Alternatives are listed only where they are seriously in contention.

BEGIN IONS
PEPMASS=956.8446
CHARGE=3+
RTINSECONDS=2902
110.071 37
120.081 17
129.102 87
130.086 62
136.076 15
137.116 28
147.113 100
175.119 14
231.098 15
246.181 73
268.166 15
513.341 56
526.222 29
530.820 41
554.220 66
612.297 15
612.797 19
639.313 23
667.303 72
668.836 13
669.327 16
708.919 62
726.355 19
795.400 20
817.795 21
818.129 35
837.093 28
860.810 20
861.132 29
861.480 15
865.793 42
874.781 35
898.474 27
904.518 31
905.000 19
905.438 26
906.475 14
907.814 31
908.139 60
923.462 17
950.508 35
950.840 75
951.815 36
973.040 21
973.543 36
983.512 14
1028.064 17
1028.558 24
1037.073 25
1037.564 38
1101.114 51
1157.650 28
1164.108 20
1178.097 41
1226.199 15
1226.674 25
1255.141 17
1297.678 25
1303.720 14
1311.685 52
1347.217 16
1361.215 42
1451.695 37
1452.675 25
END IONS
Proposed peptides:
  ASEEHLKQHYIDLKDRPFFPGLVK as its M+1 isotope [0.90]
Modified residues: none
Formula: C133H203N35O36
Intensity explained: 68%
Bond coverage: 15 of 23
Labelled peaks: {"147.11": "y1", "129.10": "y1-H2O", "950.84": "parent-NH3+++", "246.18": "y2", "667.30": "b6", "554.22": "b5", "708.92": "y12++", "130.09": "y1-NH3", "513.34": "y5", "1311.69": "b22++", "1101.11": "y18++", "1361.22": "b23++", "530.82": "y9++", "1178.10": "b19++", "110.07": "immonium H", "1451.70": "b12", "973.54": "y16++ 13C", "950.51": "parent-H2O+++", "904.52": "y8", "1157.65": "y19++", "905.44": "b8-H2O", "1037.07": "y17++", "1028.56": "y17-NH3++", "639.31": "a6", "973.04": "y16++", "860.81": "y21+++", "795.40": "b7", "726.36": "b12++", "612.80": "b10++ 13C", "120.08": "immonium F", "1255.14": "b21++", "1028.06": "y17-H2O++", "923.46": "b8", "612.30": "b10++", "268.17": "internal-PGL", "1226.20": "y20++", "136.08": "immonium Y", "668.84": "b11++"}

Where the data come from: The biological material was derived from Homo sapiens. Tandem mass spectra were obtained by HCD.